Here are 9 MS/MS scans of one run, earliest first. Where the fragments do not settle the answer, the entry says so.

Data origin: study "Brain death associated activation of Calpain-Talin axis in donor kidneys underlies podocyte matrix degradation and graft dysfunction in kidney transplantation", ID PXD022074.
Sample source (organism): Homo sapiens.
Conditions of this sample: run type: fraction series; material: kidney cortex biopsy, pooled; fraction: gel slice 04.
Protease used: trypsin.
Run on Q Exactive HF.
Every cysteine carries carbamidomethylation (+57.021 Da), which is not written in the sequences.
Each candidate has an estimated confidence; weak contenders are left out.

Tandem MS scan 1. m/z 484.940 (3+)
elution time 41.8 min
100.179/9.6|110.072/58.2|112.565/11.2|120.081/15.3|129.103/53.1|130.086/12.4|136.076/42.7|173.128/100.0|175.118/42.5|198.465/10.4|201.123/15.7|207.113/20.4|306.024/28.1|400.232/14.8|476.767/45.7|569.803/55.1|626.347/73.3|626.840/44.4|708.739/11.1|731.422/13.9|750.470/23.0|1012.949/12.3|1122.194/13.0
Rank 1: SLLGEGPLERPGAR picked at isotope +1
Chance of being right: 90%
Calculated mass: 1450.7892 Da
Measured neutral mass: 1451.798 Da (M+1 peak)
Fragment ions: a2 = 173.128 | y1 = 175.118 | b2 = 201.123 | y4 = 400.232 | y9 2+ = 476.767 | y11 2+ = 569.803 | y12 2+ = 626.347

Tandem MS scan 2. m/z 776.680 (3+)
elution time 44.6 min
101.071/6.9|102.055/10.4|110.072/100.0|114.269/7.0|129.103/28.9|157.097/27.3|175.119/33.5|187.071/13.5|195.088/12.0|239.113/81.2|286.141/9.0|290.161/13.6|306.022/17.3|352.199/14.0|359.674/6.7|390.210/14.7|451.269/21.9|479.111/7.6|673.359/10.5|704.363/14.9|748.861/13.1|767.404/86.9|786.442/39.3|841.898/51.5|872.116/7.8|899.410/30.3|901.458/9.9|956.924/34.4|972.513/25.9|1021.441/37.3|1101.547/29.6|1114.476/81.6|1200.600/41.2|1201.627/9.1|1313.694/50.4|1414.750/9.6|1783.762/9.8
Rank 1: VGEEDDGEYRCLAENSLGSAR picked at isotope +1
Chance of being right: 99%
Calculated mass: 2326.0132 Da
Measured neutral mass: 2327.018 Da (M+1 peak)
Fragment ions: immonium E = 102.055 | a2 = 129.103 | b2 = 157.097 | y1 = 175.119 | b3 = 286.141 | y4 = 390.210 | y7 = 704.363 | y13 2+ = 748.861 | y15 2+ = 841.898 | y16 2+ = 899.410 | y17 2+ = 956.924 | y18 2+ = 1021.441 | y20 2+ = 1114.476

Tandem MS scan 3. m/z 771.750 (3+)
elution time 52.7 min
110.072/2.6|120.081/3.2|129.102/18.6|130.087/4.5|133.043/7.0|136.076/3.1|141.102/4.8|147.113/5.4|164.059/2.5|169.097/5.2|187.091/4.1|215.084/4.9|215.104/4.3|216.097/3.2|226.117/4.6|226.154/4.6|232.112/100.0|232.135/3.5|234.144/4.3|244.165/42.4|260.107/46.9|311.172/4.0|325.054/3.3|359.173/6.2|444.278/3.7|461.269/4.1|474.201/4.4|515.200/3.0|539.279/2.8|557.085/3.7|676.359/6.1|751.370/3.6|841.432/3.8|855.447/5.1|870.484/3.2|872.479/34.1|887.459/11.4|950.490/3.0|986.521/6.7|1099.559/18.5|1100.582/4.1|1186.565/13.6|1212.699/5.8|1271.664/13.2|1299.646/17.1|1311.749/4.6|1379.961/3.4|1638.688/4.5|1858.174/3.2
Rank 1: CVVDVDANKVILNPVNTNLSK picked at isotope +1
Chance of being right: 98%
Calculated mass: 2311.2206 Da
Measured neutral mass: 2312.228 Da (M+1 peak)
Fragment ions: y1-H2O = 129.102 | y1-NH3 = 130.087 | a1 = 133.043 | y1 = 147.113 | int(VD) = 215.104 | int(NT) = 216.097 | a2 = 232.112 | y2 = 234.144 | b2 = 260.107 | int(NPV) = 311.172 | b3 = 359.173 | y4 = 461.269 | b4 = 474.201 | y6 = 676.359 | y8-NH3 = 855.447 | y16 2+ = 870.484 | y8 = 872.479 | y9 = 986.521 | y11 = 1212.699 | y12 = 1311.749

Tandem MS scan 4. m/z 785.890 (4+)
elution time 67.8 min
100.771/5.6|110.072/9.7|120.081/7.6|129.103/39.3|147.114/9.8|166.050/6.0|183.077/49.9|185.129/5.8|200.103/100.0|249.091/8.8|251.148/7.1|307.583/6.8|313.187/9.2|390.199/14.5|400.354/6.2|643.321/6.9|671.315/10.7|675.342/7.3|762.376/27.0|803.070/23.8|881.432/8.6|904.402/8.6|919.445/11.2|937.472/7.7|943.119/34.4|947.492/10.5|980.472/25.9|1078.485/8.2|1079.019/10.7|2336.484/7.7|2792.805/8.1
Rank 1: AQLADSFHLQQFFRDSDELKSWVNEK picked at isotope +2
Chance of being right: 45%
Also possible: AQLADSFHLQ[Deamidated]QFFRDSDELKSWVNEK picked at isotope +1 (confidence 5%); AQLADSFHLQQ[Deamidated]FFRDSDELKSWVNEK picked at isotope +1 (confidence 5%)
The extra dalton could be deamidation or an isotope peak.
Measured neutral mass: 3139.531 Da (M+2 peak)
Fragment ions for the first candidate: immonium H = 110.072 | immonium F = 120.081 | y1-H2O = 129.103 | y1 = 147.114 | b2-NH3 = 183.077 | int(LA) = 185.129 | b2 = 200.103 | int(HL) = 251.148 | b3 = 313.187 | y3 = 390.199 | y5 = 675.342 | y6 = 762.376 | y24 3+ = 980.472

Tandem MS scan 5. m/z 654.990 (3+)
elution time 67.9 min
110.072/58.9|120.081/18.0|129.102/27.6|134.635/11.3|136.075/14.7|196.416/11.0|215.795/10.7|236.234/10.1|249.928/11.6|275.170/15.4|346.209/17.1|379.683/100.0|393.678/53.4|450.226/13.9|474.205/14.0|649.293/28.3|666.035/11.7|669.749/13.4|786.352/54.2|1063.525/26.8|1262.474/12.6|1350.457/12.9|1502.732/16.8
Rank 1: DERTFHIFYYMIAGAK picked at isotope +1
Chance of being right: 90%
Calculated mass: 1960.9506 Da
Measured neutral mass: 1961.948 Da (M+1 peak)
Fragment ions: immonium H = 110.072 | immonium F = 120.081 | y1-H2O = 129.102 | immonium Y = 136.075 | y3 = 275.170 | y4 = 346.209 | b6 2+ = 393.678 | b7 2+ = 450.226 | int(FYY) = 474.205 | b5 = 649.293 | b6 = 786.352 | y9 = 1063.525

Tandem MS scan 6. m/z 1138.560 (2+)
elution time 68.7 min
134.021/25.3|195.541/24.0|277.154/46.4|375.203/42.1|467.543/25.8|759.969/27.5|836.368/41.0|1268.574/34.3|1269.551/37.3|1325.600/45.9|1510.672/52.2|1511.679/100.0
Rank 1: YLLNFIGQGPATYGPFCAER picked at isotope +2
Chance of being right: 85%
Also possible: YLLN[Deamidated]FIGQGPATYGPFCAER picked at isotope +1 (confidence 5%)
The extra dalton could be deamidation or an isotope peak.
Calculated mass: 2273.0939 Da
Measured neutral mass: 2275.105 Da (M+2 peak)
Fragment ions for the first candidate: b2 = 277.154 | y3 = 375.203 | y7 = 836.368 | y11 = 1268.574 | y12 = 1325.600 | y14 = 1510.672 | y14 13C = 1511.679

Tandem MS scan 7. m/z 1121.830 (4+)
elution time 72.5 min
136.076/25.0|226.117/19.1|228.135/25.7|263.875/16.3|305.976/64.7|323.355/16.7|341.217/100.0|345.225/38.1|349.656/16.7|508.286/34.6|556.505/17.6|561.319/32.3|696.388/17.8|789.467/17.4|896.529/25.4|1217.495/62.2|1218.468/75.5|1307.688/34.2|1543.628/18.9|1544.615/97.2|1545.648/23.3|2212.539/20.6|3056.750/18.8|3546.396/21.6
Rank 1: SKTTEIIHSTLNPTWDQTIIFDEVEIYGEPQTVLQNPPK picked at isotope +2
Chance of being right: 50%
Also possible: SKTTEIIHSTLN[Deamidated]PTWDQTIIFDEVEIYGEPQTVLQNPPK picked at isotope +1 (confidence 5%)
The extra dalton could be deamidation or an isotope peak.
Measured neutral mass: 4483.291 Da (M+2 peak)
Fragment ions for the first candidate: immonium Y = 136.076 | y4 2+ = 228.135 | y3 = 341.217 | y10 2+ = 561.319 | y8 = 896.529 | y12 = 1307.688

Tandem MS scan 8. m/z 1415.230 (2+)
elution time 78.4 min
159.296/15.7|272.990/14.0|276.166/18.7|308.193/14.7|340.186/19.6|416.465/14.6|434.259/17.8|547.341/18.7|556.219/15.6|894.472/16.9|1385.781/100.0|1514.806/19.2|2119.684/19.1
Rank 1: LTDENMSPLEALEPVLSSQNILSISK picked at isotope +1
Chance of being right: 45%
Also possible: LTDEN[Deamidated]MSPLEALEPVLSSQNILSISK (confidence 15%)
The extra dalton could be deamidation or an isotope peak.
Measured neutral mass: 2828.445 Da (M+1 peak)
Fragment ions for the first candidate: int(PLE) = 340.186 | y4 = 434.259 | y5 = 547.341 | b5-NH3 = 556.219 | y13 = 1385.781

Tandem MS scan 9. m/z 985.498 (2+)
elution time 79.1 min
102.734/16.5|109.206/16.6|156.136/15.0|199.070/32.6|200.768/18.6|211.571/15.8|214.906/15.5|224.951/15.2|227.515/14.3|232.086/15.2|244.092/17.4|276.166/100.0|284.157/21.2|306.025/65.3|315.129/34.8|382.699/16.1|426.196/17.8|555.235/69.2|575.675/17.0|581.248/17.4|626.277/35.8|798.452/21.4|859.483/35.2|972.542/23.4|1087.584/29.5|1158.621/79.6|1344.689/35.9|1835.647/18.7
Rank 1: [Delta:H(2)C(2)]-DGLNEAWADLLELIDTR
Chance of being right: 90%
Calculated mass: 1968.9793 Da
Measured neutral mass: 1968.981 Da
Fragment ions: b2 = 199.070 | int(NE) = 244.092 | y2 = 276.166 | a3 = 284.157 | int(NEA) = 315.129 | b4 = 426.196 | b5 = 555.235 | b6 = 626.277 | y7 = 859.483 | y9 = 1087.584 | y10 = 1158.621 | y11 = 1344.689